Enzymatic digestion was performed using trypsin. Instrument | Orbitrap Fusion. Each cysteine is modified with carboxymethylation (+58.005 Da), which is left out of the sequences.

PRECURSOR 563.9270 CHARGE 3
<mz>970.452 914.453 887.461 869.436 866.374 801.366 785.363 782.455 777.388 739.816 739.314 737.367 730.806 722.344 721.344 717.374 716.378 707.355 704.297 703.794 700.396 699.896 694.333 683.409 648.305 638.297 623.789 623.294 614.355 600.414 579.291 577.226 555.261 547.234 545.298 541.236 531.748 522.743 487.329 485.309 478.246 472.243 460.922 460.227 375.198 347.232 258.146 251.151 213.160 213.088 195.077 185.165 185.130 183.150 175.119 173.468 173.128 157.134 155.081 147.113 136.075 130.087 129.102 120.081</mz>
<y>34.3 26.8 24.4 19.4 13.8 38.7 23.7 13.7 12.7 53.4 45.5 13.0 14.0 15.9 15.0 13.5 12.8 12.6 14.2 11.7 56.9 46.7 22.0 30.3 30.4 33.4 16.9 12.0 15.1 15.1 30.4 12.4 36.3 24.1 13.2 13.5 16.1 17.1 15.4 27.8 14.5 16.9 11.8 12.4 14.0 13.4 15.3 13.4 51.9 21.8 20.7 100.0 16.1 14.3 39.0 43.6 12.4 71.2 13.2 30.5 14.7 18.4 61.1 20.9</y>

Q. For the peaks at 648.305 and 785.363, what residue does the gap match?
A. For a gap of 137.058, the match is histidine (H), with residue mass 137.059.

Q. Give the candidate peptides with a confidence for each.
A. LVACFQGQHGTDAER
Est. probability: 99%

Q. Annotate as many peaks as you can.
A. [(175.119, "y1"), (375.198, "y3"), (648.305, "y6"), (785.363, "y7"), (970.452, "y9"), (623.294, "y11^2"), (703.794, "y12^2"), (739.314, "y13^2"), (213.160, "b2"), (541.236, "y10-NH3^2"), (730.806, "y13-NH3^2"), (185.165, "a2"), (120.081, "Imm-F"), (704.297, "y12^2 13C"), (739.816, "y13^2 13C")]

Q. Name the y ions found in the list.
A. y1, y3, y6, y7, y9, y11, y12 and y13.